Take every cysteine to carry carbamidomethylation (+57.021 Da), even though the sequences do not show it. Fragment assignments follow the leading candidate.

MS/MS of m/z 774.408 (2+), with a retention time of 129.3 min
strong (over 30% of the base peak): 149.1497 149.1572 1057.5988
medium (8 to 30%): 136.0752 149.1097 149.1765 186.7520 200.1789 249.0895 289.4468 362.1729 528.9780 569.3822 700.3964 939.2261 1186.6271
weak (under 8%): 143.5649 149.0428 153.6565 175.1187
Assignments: y1 (175.1187) | b2 (249.0895) | b3 (362.1729) | y6 (700.3964) | y9 (1057.5988)
Candidate peptides: {"M(ox)TIEPFISLDLPR": "strong"}
PTMs: oxidation on M1
Chemical formula: C70H114N16O21S
Bond coverage: 5 of 12
Protein match: Tyrosine-protein phosphatase non-receptor type 13 (PTPN13, Q12923)
Residues: 546-558
Species: Homo sapiens
Measured neutral mass: 1546.801 Da
Order not shown by the fragments: M1-T2, P5-I7, S8-P12

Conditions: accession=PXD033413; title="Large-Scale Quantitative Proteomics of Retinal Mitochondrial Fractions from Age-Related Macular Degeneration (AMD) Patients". Sampled organism(s): Homo sapiens. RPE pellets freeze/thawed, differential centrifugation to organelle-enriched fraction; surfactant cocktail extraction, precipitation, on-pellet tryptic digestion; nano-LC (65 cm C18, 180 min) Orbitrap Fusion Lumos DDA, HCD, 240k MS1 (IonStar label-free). Conditions of this sample: material: retinal pigment epithelium, organelle-enriched fraction; clinical group: no AMD (Minnesota Grading System stage 1). Digest: trypsin. Mass spectrometer: Orbitrap Fusion Lumos.